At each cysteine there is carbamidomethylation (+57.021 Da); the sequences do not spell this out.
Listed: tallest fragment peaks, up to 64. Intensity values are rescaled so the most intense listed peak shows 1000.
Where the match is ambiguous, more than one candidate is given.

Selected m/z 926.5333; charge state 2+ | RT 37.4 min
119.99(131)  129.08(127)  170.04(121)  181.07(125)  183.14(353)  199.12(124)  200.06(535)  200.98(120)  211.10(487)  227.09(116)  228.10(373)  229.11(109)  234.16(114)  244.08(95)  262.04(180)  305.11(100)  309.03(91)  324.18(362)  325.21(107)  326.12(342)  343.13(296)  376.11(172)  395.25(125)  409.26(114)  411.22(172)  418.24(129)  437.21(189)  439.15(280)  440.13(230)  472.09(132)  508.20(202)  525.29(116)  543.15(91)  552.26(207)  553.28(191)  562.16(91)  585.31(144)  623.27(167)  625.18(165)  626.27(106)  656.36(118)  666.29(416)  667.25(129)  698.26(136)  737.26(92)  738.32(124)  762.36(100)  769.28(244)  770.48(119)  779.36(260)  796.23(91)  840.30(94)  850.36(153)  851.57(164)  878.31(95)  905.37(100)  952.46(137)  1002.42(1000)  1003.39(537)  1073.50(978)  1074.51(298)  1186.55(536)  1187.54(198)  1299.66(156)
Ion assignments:
m/z 234.16: y2 +SK
m/z 305.11: y3 +A
m/z 418.24: y4 +L
m/z 905.37: y8
m/z 1002.42: y9 +P
m/z 1073.50: y10 +A
m/z 1186.55: y11 +L
m/z 1299.66: y12 +L
m/z 228.10: b2 +NI
m/z 343.13: b3 +D
m/z 440.13: b4 +P
m/z 666.29: b6 +LL
m/z 779.36: b7 +L
m/z 850.36: b8 +A
m/z 129.08: y1-H2O
m/z 211.10: b2-NH3
m/z 326.12: b3-NH3
m/z 762.36: b7-NH3
m/z 200.06: a2
m/z 525.29: a5
m/z 667.25: b6 isotope
m/z 1003.39: y9 isotope
m/z 1074.51: y10 isotope
m/z 1187.54: y11 isotope
Candidate sequences:
* NIDPLLLAPTCILLASK 99%
Elemental formula: C84H146N20O24S
Mass error: -1.0 ppm
Explained intensity: 56%

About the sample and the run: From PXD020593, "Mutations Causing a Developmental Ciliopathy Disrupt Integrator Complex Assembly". The study covers Drosophila melanogaster and Homo sapiens. Recorded for this sample: strain: S2. The protease here was trypsin. Acquisition was done on Orbitrap Fusion. Low-resolution MS/MS; allow 0.5 m/z on fragment masses.